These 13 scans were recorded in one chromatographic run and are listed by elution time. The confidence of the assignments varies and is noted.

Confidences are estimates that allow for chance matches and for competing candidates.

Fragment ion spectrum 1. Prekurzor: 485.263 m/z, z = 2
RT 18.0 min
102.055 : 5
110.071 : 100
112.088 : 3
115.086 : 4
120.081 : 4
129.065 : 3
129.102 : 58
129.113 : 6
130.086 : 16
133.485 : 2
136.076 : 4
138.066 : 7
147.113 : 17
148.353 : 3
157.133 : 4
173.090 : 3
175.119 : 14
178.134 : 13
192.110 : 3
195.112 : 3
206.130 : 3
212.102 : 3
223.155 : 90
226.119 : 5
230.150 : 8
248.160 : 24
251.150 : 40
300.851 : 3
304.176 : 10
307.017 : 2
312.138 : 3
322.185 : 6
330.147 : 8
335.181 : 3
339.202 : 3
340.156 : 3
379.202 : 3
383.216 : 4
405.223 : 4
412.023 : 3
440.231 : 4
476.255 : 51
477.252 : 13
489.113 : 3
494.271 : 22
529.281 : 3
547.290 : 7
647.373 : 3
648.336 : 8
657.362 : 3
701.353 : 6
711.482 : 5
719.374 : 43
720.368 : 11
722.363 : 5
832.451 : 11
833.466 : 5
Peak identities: 147.113 is y1 | 248.160 is y2 | 379.202 is y3 | 476.255 is y4 | 547.290 is y5 | 648.336 is y6 | 719.374 is y7 | 832.451 is y8 | 251.150 is b2 | 322.185 is b3 | 494.271 is b5 | 722.363 is b7 | 129.102 is y1-H2O | 130.086 is y1-NH3 | 230.150 is y2-H2O | 529.281 is y5-H2O | 304.176 is b3-H2O | 405.223 is b4-H2O | 223.155 is a2 | 173.090 is internal-AT | 312.138 is internal-PMT-H2O | 330.147 is internal-PMT | 110.071 is immonium H
Possible identities:
- HIATAPMTK: 99%
Modified residues: none

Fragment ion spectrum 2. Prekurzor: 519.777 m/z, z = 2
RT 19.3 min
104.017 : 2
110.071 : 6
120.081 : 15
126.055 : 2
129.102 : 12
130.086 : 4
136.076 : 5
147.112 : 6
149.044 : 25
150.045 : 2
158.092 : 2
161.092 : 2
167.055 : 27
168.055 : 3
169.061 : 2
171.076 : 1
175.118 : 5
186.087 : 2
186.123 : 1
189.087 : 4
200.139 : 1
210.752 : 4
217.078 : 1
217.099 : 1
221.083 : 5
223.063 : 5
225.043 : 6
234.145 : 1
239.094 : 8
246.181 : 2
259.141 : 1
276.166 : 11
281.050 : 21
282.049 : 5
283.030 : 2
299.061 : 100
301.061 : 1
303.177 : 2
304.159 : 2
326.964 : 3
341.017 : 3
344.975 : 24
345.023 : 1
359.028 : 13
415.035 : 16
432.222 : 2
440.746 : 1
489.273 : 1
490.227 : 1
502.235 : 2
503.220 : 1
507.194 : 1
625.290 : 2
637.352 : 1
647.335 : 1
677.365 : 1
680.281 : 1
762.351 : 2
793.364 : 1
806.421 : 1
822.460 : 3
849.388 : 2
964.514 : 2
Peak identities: 147.112 is y1 | 246.181 is y2 | 637.352 is y5 | 822.460 is y7 | 217.078 is b2 | 680.281 is b6 | 793.364 is b7 | 129.102 is y1-H2O | 130.086 is y1-NH3 | 189.087 is a2 | 136.076 is immonium Y
Possible identities:
- SEGKDYIVK: 90%
Modified residues: none

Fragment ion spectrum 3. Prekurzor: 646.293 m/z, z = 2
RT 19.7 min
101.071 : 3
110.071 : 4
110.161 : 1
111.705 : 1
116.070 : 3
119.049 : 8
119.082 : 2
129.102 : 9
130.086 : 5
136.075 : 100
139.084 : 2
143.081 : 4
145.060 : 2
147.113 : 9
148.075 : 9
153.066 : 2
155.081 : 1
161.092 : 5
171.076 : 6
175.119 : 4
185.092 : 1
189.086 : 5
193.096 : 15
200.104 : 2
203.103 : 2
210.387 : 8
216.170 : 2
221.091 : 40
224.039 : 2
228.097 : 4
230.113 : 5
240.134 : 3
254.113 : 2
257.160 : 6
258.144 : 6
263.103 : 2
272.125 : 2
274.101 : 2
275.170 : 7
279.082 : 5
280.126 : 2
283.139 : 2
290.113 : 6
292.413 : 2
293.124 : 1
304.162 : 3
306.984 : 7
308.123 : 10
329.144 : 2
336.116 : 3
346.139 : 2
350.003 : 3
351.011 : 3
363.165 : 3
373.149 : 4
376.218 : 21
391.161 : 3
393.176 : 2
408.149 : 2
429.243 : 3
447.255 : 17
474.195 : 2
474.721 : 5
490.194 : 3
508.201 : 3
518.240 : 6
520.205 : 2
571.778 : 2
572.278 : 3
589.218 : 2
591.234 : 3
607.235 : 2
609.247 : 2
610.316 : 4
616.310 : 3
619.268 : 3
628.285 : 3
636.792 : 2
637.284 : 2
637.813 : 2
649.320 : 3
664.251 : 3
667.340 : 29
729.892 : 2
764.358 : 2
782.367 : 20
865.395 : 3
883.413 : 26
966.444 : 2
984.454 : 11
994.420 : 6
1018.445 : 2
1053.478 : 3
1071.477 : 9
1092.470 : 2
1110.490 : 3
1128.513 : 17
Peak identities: 147.113 is y1 | 275.170 is y2 | 376.218 is y3 | 447.255 is y4 | 610.316 is y5 | 667.340 is y6 | 782.367 is y7 | 883.413 is y8 | 984.454 is y9 | 1128.513 is y11 | 221.091 is b2 | 308.123 is b3 | 129.102 is y1-H2O | 130.086 is y1-NH3 | 257.160 is y2-H2O | 258.144 is y2-NH3 | 429.243 is y4-H2O | 764.358 is y7-H2O | 865.395 is y8-H2O | 966.444 is y9-H2O | 1053.478 is y10-H2O | 290.113 is b3-H2O | 391.161 is b4-H2O | 607.235 is b6-H2O | 664.251 is b7-H2O | 193.096 is a2 | 280.126 is a3 | 637.284 is precursor-H2O^2 | 145.060 is internal-GS | 161.092 is internal-ST-CO | 171.076 is internal-ST-H2O | 185.092 is internal-TT-H2O | 189.086 is internal-ST | 203.103 is internal-TT | 230.113 is internal-TQ | 274.101 is internal-TDG | 336.116 is internal-DGY | 393.176 is internal-GYAT | 101.071 is immonium Q | 136.075 is immonium Y
Possible identities:
- YGSTTDGYATQK: 99%
Modified residues: none

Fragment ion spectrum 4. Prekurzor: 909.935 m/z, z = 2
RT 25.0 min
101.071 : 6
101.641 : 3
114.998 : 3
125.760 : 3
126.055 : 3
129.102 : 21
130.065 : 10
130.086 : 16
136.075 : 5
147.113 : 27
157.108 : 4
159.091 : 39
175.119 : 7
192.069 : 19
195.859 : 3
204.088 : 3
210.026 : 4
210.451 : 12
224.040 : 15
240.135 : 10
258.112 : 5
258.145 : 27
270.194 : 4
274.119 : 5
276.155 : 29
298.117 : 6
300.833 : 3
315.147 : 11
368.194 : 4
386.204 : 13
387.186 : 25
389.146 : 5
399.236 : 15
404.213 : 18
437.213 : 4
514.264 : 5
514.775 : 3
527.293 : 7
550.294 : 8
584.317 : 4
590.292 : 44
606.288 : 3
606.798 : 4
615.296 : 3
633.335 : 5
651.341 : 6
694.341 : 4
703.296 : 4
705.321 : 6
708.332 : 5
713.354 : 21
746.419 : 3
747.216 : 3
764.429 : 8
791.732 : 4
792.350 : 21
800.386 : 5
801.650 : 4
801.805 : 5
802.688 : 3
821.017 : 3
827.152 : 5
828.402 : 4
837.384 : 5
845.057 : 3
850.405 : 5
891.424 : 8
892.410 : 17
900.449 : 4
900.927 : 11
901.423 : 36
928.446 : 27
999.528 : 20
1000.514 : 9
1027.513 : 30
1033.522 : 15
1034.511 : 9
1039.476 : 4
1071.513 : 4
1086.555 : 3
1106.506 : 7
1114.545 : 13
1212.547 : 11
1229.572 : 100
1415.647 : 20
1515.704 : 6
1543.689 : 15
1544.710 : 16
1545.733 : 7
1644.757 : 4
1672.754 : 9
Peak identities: 147.113 is y1 | 276.155 is y2 | 404.213 is y3 | 590.292 is y4 | 705.321 is y5 | 792.350 is y6 | 891.424 is y7 | 1106.506 is y9 | 270.194 is b2 | 399.236 is b3 | 527.293 is b4 | 584.317 is b5 | 713.354 is b6 | 800.386 is b7 | 928.446 is b8 | 1027.513 is b9 | 514.264 is b9^2 | 1114.545 is b10 | 1229.572 is b11 | 615.296 is b11^2 | 1415.647 is b12 | 708.332 is b12^2 | 1543.689 is b13 | 1672.754 is b14 | 129.102 is y1-H2O | 130.086 is y1-NH3 | 258.145 is y2-H2O | 386.204 is y3-H2O | 387.186 is y3-NH3 | 437.213 is y7-H2O^2 | 1644.757 is y14-H2O | 1212.547 is b11-NH3 | 606.288 is b11-H2O^2 | 900.449 is a8 | 1086.555 is a10 | 900.927 is precursor-H2O^2 | 901.423 is precursor-NH3^2 | 315.147 is internal-WQ | 389.146 is internal-SDW | 101.071 is immonium Q | 159.091 is immonium W
Possible identities:
- RIEQGESQVSDWQEK: 99%
Modified residues: none

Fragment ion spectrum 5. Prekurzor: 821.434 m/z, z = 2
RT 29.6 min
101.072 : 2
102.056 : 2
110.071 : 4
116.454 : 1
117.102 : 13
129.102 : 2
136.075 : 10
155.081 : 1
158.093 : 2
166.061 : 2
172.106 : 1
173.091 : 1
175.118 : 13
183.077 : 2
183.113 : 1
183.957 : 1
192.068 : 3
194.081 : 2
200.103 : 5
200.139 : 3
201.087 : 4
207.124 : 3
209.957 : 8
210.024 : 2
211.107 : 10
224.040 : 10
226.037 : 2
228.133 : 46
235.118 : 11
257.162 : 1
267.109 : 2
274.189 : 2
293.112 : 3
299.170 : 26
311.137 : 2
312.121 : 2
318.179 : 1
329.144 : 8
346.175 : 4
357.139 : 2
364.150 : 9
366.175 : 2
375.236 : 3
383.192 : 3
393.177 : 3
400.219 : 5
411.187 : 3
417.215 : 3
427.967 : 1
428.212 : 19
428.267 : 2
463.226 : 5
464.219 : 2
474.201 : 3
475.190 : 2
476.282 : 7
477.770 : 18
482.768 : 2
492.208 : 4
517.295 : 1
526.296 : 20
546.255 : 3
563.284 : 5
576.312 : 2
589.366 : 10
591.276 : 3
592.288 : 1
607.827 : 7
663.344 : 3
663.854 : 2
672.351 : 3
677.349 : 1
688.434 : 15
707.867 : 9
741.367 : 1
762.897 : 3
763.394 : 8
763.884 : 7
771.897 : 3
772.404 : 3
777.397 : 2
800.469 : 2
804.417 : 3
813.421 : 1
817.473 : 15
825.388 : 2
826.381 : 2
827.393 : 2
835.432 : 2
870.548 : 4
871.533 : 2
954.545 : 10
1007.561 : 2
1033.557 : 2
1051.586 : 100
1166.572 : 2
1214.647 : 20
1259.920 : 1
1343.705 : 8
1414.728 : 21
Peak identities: 175.118 is y1 | 274.189 is y2 | 375.236 is y3 | 476.282 is y4 | 589.366 is y5 | 688.434 is y6 | 817.473 is y7 | 477.770 is y8^2 | 1051.586 is y9 | 526.296 is y9^2 | 1214.647 is y10 | 607.827 is y10^2 | 672.351 is y11^2 | 1414.728 is y12 | 707.867 is y12^2 | 771.897 is y13^2 | 228.133 is b2 | 299.170 is b3 | 428.212 is b4 | 591.276 is b5 | 825.388 is b7 | 1166.572 is b10 | 158.093 is y1-NH3 | 257.162 is y2-NH3 | 517.295 is y9-H2O^2 | 663.344 is y11-H2O^2 | 762.897 is y13-H2O^2 | 211.107 is b2-NH3 | 411.187 is b4-NH3 | 200.139 is a2 | 400.219 is a4 | 563.284 is a5 | 172.106 is internal-QA-CO | 173.091 is internal-AE-CO | 183.077 is internal-AE-H2O | 200.103 is internal-QA | 201.087 is internal-AE | 207.124 is internal-PH-CO | 235.118 is internal-PH | 267.109 is internal-HE | 293.112 is internal-EY | 329.144 is internal-QAE | 364.150 is internal-AEY | 366.175 is internal-HEV | 463.226 is internal-PHEV | 492.208 is internal-QAEY | 576.312 is internal-PHEVI | 101.072 is immonium Q | 102.056 is immonium E | 110.071 is immonium H | 136.075 is immonium Y | 772.404 is y13^2 isotope
Possible identities:
- VQAEYPHEVITTVR: 99%
Modified residues: none

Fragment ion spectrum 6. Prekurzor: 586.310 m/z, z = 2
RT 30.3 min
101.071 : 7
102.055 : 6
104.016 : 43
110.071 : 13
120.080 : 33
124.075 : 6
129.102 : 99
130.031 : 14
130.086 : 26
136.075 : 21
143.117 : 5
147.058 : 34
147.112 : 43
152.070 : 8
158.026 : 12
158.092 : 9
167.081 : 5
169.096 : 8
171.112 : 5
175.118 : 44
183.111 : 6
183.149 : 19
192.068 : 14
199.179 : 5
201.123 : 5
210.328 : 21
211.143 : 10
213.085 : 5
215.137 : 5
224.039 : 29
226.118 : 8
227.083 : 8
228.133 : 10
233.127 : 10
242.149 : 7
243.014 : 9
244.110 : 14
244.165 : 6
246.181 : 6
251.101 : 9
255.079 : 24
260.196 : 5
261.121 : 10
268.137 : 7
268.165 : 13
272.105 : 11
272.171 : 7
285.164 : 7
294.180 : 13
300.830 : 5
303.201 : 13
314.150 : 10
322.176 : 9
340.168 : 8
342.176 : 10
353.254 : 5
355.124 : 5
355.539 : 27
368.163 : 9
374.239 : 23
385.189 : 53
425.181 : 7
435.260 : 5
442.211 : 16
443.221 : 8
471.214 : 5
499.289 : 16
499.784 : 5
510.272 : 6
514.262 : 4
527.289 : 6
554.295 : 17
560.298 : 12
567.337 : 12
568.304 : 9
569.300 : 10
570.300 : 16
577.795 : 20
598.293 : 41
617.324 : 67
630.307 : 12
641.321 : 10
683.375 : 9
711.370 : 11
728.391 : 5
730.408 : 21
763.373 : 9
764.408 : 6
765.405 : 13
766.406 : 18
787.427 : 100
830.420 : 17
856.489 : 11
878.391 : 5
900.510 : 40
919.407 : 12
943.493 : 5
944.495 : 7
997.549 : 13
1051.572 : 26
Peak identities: 147.112 is y1 | 246.181 is y2 | 303.201 is y3 | 374.239 is y4 | 560.298 is y6 | 617.324 is y7 | 730.408 is y8 | 787.427 is y9 | 900.510 is y10 | 499.289 is y11^2 | 272.105 is b2 | 385.189 is b3 | 442.211 is b4 | 129.102 is y1-H2O | 130.086 is y1-NH3 | 147.058 is a1 | 244.110 is a2 | 577.795 is precursor-NH3^2 | 228.133 is internal-GIG | 268.165 is internal-PLG | 102.055 is immonium E
Possible identities:
- C[+71.0371]PLGIGGEAGVK: 90%

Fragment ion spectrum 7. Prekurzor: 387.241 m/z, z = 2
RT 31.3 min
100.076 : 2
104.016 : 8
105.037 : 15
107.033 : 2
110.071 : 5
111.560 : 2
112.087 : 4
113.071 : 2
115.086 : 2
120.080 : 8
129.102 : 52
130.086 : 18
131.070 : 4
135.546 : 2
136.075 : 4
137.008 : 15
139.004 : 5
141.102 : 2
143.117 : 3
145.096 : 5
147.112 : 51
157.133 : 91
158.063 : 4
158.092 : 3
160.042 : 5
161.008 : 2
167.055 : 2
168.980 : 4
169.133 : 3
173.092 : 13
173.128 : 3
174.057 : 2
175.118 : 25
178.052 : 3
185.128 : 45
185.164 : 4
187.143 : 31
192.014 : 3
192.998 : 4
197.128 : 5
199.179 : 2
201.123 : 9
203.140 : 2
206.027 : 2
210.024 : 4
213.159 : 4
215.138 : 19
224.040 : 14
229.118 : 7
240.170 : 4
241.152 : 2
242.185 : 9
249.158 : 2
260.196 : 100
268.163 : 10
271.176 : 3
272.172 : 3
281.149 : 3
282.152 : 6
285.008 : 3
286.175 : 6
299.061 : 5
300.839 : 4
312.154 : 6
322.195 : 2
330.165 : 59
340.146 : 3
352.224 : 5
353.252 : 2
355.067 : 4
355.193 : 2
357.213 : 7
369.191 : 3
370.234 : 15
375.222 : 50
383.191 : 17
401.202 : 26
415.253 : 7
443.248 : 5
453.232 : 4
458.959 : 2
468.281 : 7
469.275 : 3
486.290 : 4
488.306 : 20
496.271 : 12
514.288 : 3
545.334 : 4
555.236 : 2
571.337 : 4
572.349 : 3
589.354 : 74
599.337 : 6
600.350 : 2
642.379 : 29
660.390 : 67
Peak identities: 147.112 is y1 | 260.196 is y2 | 375.222 is y3 | 488.306 is y4 | 589.354 is y5 | 660.390 is y6 | 185.128 is b2 | 286.175 is b3 | 514.288 is b5 | 129.102 is y1-H2O | 130.086 is y1-NH3 | 242.185 is y2-H2O | 357.213 is y3-H2O | 571.337 is y5-H2O | 642.379 is y6-H2O | 268.163 is b3-H2O | 496.271 is b5-H2O | 157.133 is a2 | 486.290 is a5 | 145.096 is internal-AT-CO | 173.092 is internal-AT | 187.143 is internal-TI-CO | 197.128 is internal-TI-H2O | 201.123 is internal-ID-CO | 215.138 is internal-TI | 229.118 is internal-ID | 312.154 is internal-TID-H2O | 330.165 is internal-TID | 401.202 is internal-ATID | 443.248 is internal-TIDL
Possible identities:
- LATIDLK: 65%
- LATLDLK: 30%

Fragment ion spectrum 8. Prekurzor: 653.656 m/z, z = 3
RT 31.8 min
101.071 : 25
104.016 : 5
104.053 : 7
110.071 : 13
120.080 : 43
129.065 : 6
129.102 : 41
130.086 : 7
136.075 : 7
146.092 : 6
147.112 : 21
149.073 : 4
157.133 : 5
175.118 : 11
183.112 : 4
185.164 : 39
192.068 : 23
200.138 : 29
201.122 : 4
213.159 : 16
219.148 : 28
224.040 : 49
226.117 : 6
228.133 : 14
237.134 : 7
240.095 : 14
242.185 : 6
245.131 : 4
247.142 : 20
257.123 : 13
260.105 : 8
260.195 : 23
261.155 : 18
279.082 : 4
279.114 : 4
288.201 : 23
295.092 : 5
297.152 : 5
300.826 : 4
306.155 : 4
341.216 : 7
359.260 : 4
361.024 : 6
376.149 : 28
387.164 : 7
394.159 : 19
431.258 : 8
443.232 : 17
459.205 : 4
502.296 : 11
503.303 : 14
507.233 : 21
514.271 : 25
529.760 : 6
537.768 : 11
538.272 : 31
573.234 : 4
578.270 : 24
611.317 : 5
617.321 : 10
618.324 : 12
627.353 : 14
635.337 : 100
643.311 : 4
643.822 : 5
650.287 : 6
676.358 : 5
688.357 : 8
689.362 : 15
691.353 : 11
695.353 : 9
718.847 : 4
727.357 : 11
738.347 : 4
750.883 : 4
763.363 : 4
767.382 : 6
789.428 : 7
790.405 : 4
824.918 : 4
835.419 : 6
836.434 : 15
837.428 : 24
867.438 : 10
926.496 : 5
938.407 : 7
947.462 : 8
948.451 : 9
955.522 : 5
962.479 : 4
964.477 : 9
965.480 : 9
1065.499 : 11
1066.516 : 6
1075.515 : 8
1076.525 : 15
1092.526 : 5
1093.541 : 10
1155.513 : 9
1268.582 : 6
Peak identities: 175.118 is y1 | 507.233 is y5 | 578.270 is y6 | 691.353 is y7 | 643.311 is y13^2 | 727.357 is y15^2 | 247.142 is b2 | 1155.513 is b11 | 443.232 is y5-CH4SO | 514.271 is y6-CH4SO | 627.353 is y7-CH4SO | 955.522 is y11-CH4SO | 1268.582 is y13-NH3 | 611.317 is y13-CH4SO^2 | 718.847 is y15-NH3^2 | 219.148 is a2 | 101.071 is immonium Q | 104.053 is immonium M | 110.071 is immonium H | 120.080 is immonium F
Possible identities:
- VFMQPAHEGTGIIAGGAM(+15.99)R: 90%
Modified residues: oxidation on M18
Apparently also in the isolation window: LVQQFADAGINK (2+, m/z 652.35): 147.112 is y1 | 213.159 is b2 | 261.155 is y2 | 341.216 is b3 | 431.258 is y4 | 502.296 is y5 | 617.321 is y6 | 688.357 is y7

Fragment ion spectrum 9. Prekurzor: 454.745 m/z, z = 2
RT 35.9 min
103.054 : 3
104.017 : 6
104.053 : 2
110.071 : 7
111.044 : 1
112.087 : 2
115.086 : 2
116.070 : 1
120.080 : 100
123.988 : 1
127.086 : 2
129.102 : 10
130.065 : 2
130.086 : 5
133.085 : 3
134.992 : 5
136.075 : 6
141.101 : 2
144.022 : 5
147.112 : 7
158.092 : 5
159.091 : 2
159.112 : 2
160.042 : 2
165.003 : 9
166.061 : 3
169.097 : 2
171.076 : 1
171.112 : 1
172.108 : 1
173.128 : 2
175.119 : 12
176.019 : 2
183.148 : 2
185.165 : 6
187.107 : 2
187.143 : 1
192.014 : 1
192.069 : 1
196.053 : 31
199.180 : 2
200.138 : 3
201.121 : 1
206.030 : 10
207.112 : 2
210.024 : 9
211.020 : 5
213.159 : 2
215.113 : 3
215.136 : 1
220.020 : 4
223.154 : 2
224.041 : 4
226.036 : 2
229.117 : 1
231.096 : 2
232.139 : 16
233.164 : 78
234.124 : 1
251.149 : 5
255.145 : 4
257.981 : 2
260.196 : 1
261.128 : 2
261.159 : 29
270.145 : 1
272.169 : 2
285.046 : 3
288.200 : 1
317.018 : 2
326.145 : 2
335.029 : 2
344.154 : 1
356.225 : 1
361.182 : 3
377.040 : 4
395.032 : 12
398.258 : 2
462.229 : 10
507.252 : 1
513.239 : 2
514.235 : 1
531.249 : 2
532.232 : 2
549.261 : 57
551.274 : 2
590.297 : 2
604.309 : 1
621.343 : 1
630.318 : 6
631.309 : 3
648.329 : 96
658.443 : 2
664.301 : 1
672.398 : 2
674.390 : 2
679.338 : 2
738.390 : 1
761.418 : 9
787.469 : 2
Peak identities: 175.119 is y1 | 232.139 is y2 | 361.182 is y3 | 462.229 is y4 | 549.261 is y5 | 648.329 is y6 | 761.418 is y7 | 261.159 is b2 | 158.092 is y1-NH3 | 215.113 is y2-NH3 | 344.154 is y3-NH3 | 531.249 is y5-H2O | 532.232 is y5-NH3 | 630.318 is y6-H2O | 233.164 is a2 | 159.112 is internal-VS-CO | 169.097 is internal-VS-H2O | 185.165 is internal-LV-CO | 187.107 is internal-VS | 213.159 is internal-LV | 231.096 is internal-TE | 112.087 is immonium R-NH3 | 120.080 is immonium F
Possible identities:
- FLVSTEGR: 99%
Modified residues: none

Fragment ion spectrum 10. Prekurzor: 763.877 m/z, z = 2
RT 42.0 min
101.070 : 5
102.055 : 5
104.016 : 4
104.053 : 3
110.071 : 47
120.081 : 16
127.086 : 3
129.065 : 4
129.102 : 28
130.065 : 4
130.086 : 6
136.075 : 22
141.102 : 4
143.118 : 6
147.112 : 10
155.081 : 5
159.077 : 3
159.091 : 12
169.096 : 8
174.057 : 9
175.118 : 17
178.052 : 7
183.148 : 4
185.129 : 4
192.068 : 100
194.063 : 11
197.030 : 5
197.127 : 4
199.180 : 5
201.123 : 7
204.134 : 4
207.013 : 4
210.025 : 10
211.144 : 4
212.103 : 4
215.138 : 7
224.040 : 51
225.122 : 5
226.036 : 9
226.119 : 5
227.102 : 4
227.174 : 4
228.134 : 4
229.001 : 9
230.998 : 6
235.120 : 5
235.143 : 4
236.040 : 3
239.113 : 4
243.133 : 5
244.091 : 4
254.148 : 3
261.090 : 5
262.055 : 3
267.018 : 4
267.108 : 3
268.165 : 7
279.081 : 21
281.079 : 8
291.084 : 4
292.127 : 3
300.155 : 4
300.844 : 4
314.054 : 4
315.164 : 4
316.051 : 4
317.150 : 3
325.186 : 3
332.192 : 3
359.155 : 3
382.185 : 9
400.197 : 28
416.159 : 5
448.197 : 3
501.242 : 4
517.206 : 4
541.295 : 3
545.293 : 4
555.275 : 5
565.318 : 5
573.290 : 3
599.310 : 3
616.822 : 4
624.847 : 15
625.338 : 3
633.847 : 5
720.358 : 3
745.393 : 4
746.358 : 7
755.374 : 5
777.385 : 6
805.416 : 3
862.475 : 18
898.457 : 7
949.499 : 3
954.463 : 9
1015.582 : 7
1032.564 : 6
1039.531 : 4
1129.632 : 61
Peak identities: 416.159 is y3 | 517.206 is y4 | 954.463 is y8 | 359.155 is b3 | 573.290 is b5 | 261.090 is y2-H2O | 226.119 is b2-H2O | 227.102 is b2-NH3 | 555.275 is b5-H2O | 545.293 is a5 | 102.055 is immonium E | 104.053 is immonium M | 110.071 is immonium H
Possible identities:
- KDDTIPNIITHEM: 90%
Modified residues: none

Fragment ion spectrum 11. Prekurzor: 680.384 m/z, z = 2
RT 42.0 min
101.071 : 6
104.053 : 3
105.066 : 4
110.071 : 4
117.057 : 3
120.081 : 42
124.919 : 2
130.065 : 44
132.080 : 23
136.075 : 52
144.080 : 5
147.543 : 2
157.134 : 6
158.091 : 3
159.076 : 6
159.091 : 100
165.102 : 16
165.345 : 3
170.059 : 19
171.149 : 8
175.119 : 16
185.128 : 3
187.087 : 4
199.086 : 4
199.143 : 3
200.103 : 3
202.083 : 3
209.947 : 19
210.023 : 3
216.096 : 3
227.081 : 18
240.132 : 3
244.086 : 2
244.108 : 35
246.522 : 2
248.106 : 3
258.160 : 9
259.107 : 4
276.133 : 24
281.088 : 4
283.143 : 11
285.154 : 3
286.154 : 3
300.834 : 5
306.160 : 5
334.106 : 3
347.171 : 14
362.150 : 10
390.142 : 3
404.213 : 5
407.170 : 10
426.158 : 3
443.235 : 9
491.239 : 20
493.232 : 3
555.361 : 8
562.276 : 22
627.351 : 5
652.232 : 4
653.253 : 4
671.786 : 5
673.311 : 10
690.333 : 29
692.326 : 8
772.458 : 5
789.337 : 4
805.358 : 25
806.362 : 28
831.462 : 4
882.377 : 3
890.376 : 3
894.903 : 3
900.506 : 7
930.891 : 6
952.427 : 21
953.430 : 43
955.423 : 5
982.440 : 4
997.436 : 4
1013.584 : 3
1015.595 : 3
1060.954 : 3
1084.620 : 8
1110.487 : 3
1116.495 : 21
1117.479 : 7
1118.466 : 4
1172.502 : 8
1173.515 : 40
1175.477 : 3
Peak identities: 404.213 is y4 | 772.458 is y8 | 900.506 is y10 | 1013.584 is y11 | 1084.620 is y12 | 276.133 is b2 | 347.171 is b3 | 259.107 is b2-NH3 | 443.235 is b4-NH3 | 101.071 is immonium Q | 120.081 is immonium F
Possible identities:
- FQALGAGVVIDAAK: 90%
Modified residues: none
Apparently also in the isolation window: WGYFDQAGQMR (2+, m/z 679.80): 175.119 is y1 | 244.108 is b2 | 306.160 is y2 | 407.170 is b3 | 491.239 is y4 | 562.276 is y5 | 690.333 is y6 | 805.358 is y7 | 952.427 is y8 | 1172.502 is y10

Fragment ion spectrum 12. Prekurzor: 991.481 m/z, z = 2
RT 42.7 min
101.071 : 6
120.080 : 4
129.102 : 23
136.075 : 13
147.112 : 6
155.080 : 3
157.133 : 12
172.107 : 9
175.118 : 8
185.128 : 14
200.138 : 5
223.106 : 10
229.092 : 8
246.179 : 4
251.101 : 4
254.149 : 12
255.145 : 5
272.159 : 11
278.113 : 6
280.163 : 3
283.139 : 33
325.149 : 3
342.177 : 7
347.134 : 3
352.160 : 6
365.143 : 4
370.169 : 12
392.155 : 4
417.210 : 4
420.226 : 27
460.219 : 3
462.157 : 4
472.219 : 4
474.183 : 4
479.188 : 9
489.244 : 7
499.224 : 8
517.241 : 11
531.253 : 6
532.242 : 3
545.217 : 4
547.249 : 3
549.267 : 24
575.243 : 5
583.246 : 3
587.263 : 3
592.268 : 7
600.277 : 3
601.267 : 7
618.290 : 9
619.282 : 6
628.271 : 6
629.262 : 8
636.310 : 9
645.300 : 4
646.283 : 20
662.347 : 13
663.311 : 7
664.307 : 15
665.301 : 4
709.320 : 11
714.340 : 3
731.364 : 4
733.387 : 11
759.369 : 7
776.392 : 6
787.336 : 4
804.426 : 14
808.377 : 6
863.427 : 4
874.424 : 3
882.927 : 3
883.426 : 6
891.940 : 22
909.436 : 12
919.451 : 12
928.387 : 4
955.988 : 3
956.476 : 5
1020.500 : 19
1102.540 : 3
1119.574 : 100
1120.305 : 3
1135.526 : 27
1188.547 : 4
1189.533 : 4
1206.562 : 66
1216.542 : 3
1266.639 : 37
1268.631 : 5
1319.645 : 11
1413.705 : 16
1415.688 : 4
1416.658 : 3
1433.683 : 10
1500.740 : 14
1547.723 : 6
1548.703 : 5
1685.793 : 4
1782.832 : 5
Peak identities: 147.112 is y1 | 246.179 is y2 | 420.226 is y3 | 662.347 is y5 | 733.387 is y6 | 804.426 is y7 | 919.451 is y8 | 1020.500 is y9 | 1135.526 is y10 | 1206.562 is y11 | 1319.645 is y12 | 1547.723 is y14 | 185.128 is b2 | 272.159 is b3 | 549.267 is b5 | 663.311 is b6 | 776.392 is b7 | 1433.683 is b14 | 129.102 is y1-H2O | 1188.547 is y11-H2O | 1189.533 is y11-NH3 | 254.149 is b3-H2O | 417.210 is b4-H2O | 531.253 is b5-H2O | 532.242 is b5-NH3 | 645.300 is b6-H2O | 646.283 is b6-NH3 | 759.369 is b7-NH3 | 1416.658 is b14-NH3 | 157.133 is a2 | 342.177 is internal-NNI | 347.134 is internal-SYN-H2O | 365.143 is internal-SYN | 392.155 is internal-YNN | 479.188 is internal-SYNN | 136.075 is immonium Y
Possible identities:
- ALSYNNIADTDAALEC[+71.0371]VK: 90%
Apparently also in the isolation window: AKPGQSFFPLTVNYQER (2+, m/z 991.51): 175.118 is y1 | 200.138 is b2 | 709.320 is y5 | 909.436 is y7 | 1119.574 is y9 | 1266.639 is y10 | 1413.705 is y11 | 1500.740 is y12

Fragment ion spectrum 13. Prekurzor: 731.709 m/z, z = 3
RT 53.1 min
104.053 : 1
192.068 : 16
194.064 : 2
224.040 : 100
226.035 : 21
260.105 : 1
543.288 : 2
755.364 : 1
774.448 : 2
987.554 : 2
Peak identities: 543.288 is y5 | 755.364 is y7 | 260.105 is b3 | 104.053 is immonium M
Possible identities:
- AGMAVGLAGLFLEAHPDPNNAK: 60%
- none of these: 40%

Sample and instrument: The digest was prepared with trypsin. The mass spectrometer used for acquisition was Q Exactive HF.